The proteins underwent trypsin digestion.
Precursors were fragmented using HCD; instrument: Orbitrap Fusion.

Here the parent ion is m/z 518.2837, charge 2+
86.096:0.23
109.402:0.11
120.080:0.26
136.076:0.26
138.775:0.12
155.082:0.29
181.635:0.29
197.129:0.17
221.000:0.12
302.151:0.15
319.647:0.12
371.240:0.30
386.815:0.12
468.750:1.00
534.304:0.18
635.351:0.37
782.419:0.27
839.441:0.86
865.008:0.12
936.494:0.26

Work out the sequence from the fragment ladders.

The neutral mass is 1034.553 Da for the 2+ precursor at m/z 518.2837.

y series, read from the C-terminus, beginning at water plus a proton (19.018):
y(n) 371.240: +352.222 = residues not identified by this step
y(n) 534.304: +163.064 = Y
y(n) 635.351: +101.047 = T
y(n) 782.419: +147.068 = F
y(n) 839.441: +57.022 = G
y(n) 936.494: +97.053 = P
Delta (MH+ - last y): 99.07 = V

What the steps support is VPGFTY[352.222 Da]; they leave the rest open.

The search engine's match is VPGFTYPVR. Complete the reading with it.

The gap of 352.222 is PVR, calculated 352.222.
Whole peptide: calculated 1034.555 Da, measured 1034.553.

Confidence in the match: 99%
What each peak is: y3 371.240, y4 534.304, y5 635.351, y6 782.419, y7 839.441, y8 936.494, y8^2+ 468.750, b2 197.129, int(PG) 155.082, int(PGF) 302.151, F immonium 120.080, Y immonium 136.076